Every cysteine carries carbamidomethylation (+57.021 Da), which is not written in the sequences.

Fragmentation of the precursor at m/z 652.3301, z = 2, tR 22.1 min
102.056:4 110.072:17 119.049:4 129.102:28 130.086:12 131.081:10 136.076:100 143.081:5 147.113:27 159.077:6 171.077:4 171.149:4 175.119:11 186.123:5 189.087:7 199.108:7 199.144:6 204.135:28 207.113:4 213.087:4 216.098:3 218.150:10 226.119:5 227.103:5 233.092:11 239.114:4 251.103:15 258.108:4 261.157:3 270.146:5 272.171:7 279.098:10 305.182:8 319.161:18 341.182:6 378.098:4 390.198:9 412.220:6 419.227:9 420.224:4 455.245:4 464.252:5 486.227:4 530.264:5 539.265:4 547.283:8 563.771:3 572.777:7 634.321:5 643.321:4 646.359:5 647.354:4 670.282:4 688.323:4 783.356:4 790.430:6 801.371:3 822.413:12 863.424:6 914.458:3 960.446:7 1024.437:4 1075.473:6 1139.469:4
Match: STSTHSSIIAN(+0.98)GK [99%]
From protein: ANK_REP_REGION domain-containing protein (CELE_T07C4.3, A0A8S4SL88); Position in protein: 402-414; Protein's organism: Caenorhabditis elegans
Fragment ions:
  129.102 y(1)-H2O
  204.135 y(2)
  147.113 y(1)
  319.161 y(3)
  110.072 immonium H
  130.086 y(1)-NH3
  390.198 y(4)
  189.087 b(2)
  790.430 y(8)
  464.252 y(9)++
  186.123 y(2)-H2O
  171.077 b(2)-H2O
  670.282 b(7)-H2O
  455.245 y(9)-H2O++
  258.108 b(3)-H2O
  643.321 parent-H2O++
  801.371 b(8)
  914.458 b(9)

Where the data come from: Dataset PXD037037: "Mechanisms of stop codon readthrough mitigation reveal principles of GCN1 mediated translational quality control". Species in the dataset: Caenorhabditis elegans and Homo sapiens. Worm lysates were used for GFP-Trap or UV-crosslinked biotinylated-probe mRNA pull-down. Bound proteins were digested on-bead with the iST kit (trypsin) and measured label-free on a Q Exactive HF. The digesting enzyme was trypsin. Spectra were acquired by HCD fragmentation; the instrument was Q Exactive HF.